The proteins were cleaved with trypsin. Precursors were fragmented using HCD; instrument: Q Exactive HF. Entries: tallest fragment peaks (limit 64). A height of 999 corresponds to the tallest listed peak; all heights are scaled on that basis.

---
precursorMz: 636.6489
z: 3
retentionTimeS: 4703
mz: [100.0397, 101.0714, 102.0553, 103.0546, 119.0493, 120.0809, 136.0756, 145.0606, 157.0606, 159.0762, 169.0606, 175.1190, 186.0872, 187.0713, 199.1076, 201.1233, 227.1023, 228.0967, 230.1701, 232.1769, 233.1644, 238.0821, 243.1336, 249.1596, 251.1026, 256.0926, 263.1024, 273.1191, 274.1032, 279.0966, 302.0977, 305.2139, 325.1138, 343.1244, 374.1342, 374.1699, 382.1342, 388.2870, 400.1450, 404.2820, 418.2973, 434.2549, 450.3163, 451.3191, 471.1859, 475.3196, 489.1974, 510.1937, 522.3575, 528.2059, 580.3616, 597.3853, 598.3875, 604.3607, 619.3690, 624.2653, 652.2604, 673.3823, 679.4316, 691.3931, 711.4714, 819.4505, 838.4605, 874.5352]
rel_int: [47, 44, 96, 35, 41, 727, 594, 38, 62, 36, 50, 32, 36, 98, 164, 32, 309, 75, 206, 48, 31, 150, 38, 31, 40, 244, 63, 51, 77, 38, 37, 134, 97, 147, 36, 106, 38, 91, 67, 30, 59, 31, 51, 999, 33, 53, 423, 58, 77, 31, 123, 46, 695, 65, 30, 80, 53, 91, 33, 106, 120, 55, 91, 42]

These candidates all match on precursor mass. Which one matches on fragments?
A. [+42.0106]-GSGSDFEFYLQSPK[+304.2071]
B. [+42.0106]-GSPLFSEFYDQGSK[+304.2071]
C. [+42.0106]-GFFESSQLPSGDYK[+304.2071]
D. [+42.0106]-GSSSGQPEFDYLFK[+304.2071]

The answer is D, [+42.0106]-GSSSGQPEFDYLFK[+304.2071]. Matched b and y fragment ions: 3 for A, 4 for B, 2 for C and 7 for D.

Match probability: 99%
Peaks accounted for:
451.3191 → y1
120.0809 → F immonium
598.3875 → y2
136.0756 → Y immonium
489.1974 → internal PEFD
227.1023 → internal PE
256.0926 → b3-H2O
199.1076 → internal PE-CO
343.1244 → b4-H2O
305.2139 → tag ion
711.4714 → y3
374.1699 → internal PEF
187.0713 → b2
102.0553 → E immonium
274.1032 → b3
400.1450 → b5-H2O
263.1024 → internal FD
652.2604 → internal PEFDY
273.1191 → internal SGQ
169.0606 → b2-H2O
100.0397 → b1
101.0714 → Q immonium
874.5352 → y4
251.1026 → internal DY-CO
145.0606 → internal SG
279.0966 → internal DY
186.0872 → internal GQ
159.0762 → a2
528.2059 → b6-H2O
Likely interfering peptide: [+304.2071]-EGLSFLETSALEATNVEK[+304.2071] (4+, m/z 637.35): y2 580.3616, b3 604.3607, y3 679.4316, b4 691.3931, b5 838.4605